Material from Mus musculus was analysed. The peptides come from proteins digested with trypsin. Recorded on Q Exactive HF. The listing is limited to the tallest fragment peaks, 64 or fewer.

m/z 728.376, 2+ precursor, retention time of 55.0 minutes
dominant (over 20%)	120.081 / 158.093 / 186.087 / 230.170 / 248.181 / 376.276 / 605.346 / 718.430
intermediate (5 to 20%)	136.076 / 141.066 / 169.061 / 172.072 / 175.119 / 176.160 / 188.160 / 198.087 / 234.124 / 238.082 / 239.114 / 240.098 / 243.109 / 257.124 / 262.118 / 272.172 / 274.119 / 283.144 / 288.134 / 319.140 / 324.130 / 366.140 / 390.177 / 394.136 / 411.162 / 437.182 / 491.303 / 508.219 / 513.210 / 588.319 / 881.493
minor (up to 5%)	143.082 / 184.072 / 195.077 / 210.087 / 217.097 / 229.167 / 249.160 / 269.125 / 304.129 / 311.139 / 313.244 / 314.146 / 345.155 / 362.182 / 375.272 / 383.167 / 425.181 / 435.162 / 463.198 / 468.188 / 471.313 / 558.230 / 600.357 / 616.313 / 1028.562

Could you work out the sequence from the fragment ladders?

Precursor m/z = 728.376, charge = 2+, neutral mass = 1454.737 Da.

Reading the y ions from the C-terminus, with water plus a proton (19.018) as the start:
y1 376.276: +357.258 = K(+229.16)
y2 491.303: +115.027 = D
y3 605.346: +114.043 = N
y4 718.430: +113.084 = L/I
y5 881.493: +163.063 = Y
y6 1028.562: +147.069 = F
Remainder from the last y ion to MH+: 427.18 = a gap that this step does not resolve

b ladder, read from the N-terminal end, beginning with a proton (1.007):
b2 186.087: +185.080 = a gap that could be A + N, or G + Q
b3 257.124: +71.037 = A
b4 314.146: +57.022 = G

Between the cleavages of b 314.146 and y 1028.562, by the precursor mass: 114.04 = N

That gives [185.080]AGNFYLNDK(tmt); these steps do not settle the rest. Each L may be isoleucine.

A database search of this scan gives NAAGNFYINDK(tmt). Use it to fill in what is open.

185.080 = NA (calculated 185.080)
Total: 1454.736 Da calculated, 1454.737 Da from the precursor.

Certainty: 0.99
Annotation: 230.170 [tag ion] | 376.276 [y1] | 605.346 [y3] | 186.087 [b2] | 718.430 [y4] | 158.093 [a2] | 120.081 [imm. F] | 491.303 [y2] | 881.493 [y5] | 136.076 [imm. Y] | 240.098 [b3-NH3] | 257.124 [b3] | 243.109 [int(AGN)] | 319.140 [int(GNF)] | 172.072 [int(GN)] | 169.061 [b2-NH3] | 411.162 [b5-NH3] | 234.124 [int(NF-CO)] | 283.144 [int(FY-CO)] | 588.319 [y3-NH3] | 262.118 [int(NF)] | 239.114 [b3-H2O] | 390.177 [int(AGNF)] | 314.146 [b4] | 1028.562 [y6] | 311.139 [int(FY)] | 558.230 [b6-NH3] | 143.082 [int(AA)] | 425.181 [int(NFY)]